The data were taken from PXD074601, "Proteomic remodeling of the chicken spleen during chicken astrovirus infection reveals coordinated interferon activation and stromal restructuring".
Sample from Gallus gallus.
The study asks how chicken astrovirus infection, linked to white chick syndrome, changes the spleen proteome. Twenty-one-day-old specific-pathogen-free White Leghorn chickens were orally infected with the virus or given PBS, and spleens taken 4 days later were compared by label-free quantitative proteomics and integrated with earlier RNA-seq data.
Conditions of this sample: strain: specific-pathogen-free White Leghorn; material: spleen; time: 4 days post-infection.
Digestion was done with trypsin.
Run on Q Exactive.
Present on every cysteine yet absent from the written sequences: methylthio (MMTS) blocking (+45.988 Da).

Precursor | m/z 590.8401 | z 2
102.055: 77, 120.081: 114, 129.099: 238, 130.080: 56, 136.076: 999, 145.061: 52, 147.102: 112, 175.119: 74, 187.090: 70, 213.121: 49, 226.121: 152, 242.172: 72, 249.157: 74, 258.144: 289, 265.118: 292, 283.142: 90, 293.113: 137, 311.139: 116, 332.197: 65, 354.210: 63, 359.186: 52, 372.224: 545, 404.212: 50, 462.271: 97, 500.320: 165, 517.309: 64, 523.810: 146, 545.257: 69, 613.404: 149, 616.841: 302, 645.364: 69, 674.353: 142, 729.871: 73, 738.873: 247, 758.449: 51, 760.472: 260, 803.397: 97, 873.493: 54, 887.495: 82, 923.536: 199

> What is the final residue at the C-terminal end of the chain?
Lysine (K)

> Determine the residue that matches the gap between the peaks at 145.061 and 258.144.
The spacing comes out at 113.083. That corresponds to leucine or isoleucine (L/I), residue mass 113.084.

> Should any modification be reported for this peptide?
No modification to report.

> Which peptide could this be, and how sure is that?
SGLYFIKPQK (confidence 0.99)

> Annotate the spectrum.
- 120.08: immonium F
- 136.08: immonium Y
- 145.06: b2
- 226.12: PQ internal
- 258.14: b3
- 283.14: YF-CO internal
- 311.14: YF internal
- 372.22: y3
- 462.27: y7++
- 500.32: y4
- 613.40: y5
- 760.47: y6
- 923.54: y7

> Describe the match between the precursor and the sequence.
Expected m/z 590.8399; deviation +0.4 ppm.